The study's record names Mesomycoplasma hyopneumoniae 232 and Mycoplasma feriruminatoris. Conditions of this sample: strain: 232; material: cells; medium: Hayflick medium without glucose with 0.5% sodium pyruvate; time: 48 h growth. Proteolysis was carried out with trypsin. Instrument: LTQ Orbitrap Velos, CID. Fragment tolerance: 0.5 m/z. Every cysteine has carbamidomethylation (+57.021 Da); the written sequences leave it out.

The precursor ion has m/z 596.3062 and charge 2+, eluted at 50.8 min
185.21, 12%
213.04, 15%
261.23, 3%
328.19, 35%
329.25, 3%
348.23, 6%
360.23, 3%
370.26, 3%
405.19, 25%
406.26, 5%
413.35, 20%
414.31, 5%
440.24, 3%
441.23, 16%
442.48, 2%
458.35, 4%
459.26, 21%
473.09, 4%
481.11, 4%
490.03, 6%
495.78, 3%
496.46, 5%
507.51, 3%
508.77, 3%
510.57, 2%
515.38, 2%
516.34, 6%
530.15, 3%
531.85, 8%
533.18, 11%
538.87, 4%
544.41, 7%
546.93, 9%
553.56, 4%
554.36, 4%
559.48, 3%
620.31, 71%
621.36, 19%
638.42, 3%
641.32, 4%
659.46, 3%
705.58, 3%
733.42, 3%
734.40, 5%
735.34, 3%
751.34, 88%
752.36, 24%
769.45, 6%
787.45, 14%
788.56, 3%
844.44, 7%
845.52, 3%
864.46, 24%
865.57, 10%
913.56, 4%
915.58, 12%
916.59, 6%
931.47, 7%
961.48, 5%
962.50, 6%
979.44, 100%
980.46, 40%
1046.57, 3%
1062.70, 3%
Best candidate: VIDIMSQGSNK
Confidence in the match: 0.99
Not ruled out: -
PTMs: none; Formula: C49H86N14O18S; Monoisotopic mass: 1190.5965 Da; Precursor error: +1.1 ppm; Share of listed intensity explained: 81%; Bond coverage: 9 of 10; Taxon: Mesomycoplasma hyopneumoniae; Residues the ladder does not order: N10-K11
Fragment ions: y2 = 261.23 | y3 = 348.23 | y4 = 405.19 | y5 = 533.18 | y6 = 620.31 | y7 = 751.34 | y8 = 864.46 | y9 = 979.44 | y10(2+) = 546.93 | b2 = 213.04 | b3 = 328.19 | b4 = 441.23 | b6 = 659.46 | b7 = 787.45 | b8 = 844.44 | b9 = 931.47 | y5-17 = 516.34 | y7-18 = 733.42 | y7-17 = 734.40 | y9-18 = 961.48 | y9-17 = 962.50 | b5-18 = 554.36 | b6-18 = 641.32 | b7-18 = 769.45 | a2 = 185.21 | a4 = 413.35 | y4 M+1 = 406.26 | y6 M+1 = 621.36 | y7-17 M+1 = 735.34 | y7 M+1 = 752.36 | b7 M+1 = 788.56 | b8 M+1 = 845.52 | y8 M+1 = 865.57 | y9 M+1 = 980.46